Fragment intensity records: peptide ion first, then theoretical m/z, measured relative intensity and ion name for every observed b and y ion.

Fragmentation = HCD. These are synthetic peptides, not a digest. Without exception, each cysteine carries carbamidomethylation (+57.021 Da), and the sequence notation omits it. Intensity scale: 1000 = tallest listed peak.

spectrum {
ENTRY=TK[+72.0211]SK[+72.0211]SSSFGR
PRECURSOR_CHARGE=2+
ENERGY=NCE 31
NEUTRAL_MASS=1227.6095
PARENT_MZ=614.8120
# mass/charge;relative abundance;label
175.119;205;y1
232.140;84;y2
302.171;409;b2
379.209;46;y3
389.203;161;b3
464.230;26;y8^2+
466.241;38;y4
553.273;151;y5
564.288;102;y9^2+
589.319;10;b4
640.305;327;y6
676.351;5;b5
840.421;184;y7
927.453;1000;y8
1127.569;7;y9
}

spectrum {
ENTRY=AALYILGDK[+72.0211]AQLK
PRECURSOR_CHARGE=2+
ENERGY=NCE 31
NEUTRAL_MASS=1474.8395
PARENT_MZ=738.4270
# mass/charge;relative abundance;label
143.081;275;b2
147.113;250;y1
256.166;998;b3
260.197;94;y2
388.255;143;y3
419.229;653;b4
459.293;210;y4
472.774;25;y8^2+
532.313;122;b5
645.397;33;b6
659.409;234;y5
774.436;139;y6
831.457;1000;y7
944.541;719;y8
1017.562;17;b9
1057.625;388;y9
1088.599;23;b10
1216.657;17;b11
1220.688;181;y10
1333.773;46;y11
}

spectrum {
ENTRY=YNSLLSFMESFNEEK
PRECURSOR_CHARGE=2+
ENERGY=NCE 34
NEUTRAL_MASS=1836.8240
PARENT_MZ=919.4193
# mass/charge;relative abundance;label
147.113;302;y1
276.155;226;y2
278.114;844;b2
365.146;650;b3
478.230;135;b4
519.241;466;y4
666.309;162;y5
753.341;543;y6
882.384;323;y7
1013.424;384;y8
1160.493;320;y9
1247.525;1000;y10
1360.609;562;y11
}

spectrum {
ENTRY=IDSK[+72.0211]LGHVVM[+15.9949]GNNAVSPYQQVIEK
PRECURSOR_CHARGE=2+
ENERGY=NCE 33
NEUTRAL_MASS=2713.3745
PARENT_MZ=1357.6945
# mass/charge;relative abundance;label
147.113;193;y1
229.118;92;b2
276.155;216;y2
389.239;449;y3
488.308;320;y4
516.266;126;b4
616.366;217;y5
744.425;243;y6
762.877;206;b14^2+
823.431;920;b7
847.414;83;y15^2+
907.488;113;y7
922.499;1000;b8
1004.541;915;y8
1015.012;79;y18^2+
1021.568;671;b9
1091.573;683;y9
1100.065;75;y20^2+
1168.603;168;b10
1190.642;164;y10
1225.625;96;b11
1243.639;96;y22^2+
1261.679;93;y11
1339.667;130;b12
1453.710;78;b13
1489.765;105;y13
1524.748;144;b14
1546.786;83;y14
1623.816;220;b15
1693.821;218;y15
1710.848;150;b16
}

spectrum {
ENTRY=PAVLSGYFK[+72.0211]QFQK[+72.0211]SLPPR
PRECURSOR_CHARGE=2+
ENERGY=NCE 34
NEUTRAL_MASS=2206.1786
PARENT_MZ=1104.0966
# mass/charge;relative abundance;label
169.097;1000;b2
175.119;605;y1
268.166;914;b3
272.172;81;y2
369.224;875;y3
381.250;80;b4
482.309;122;y4
769.457;135;y6
897.515;183;y7
1044.584;158;y8
1172.642;281;y9
1372.758;288;y10
1519.827;352;y11
1682.890;101;y12
1739.911;234;y13
1826.944;273;y14
1940.028;142;y15
}

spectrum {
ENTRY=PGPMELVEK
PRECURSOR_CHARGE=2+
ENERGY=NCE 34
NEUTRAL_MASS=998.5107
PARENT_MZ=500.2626
# mass/charge;relative abundance;label
147.113;1000;y1
155.081;461;b2
276.155;215;y2
375.224;231;y3
423.225;435;y7^2+
488.308;168;y4
512.217;144;b5
617.350;252;y5
625.301;142;b6
748.391;267;y6
845.444;268;y7
902.465;976;y8
}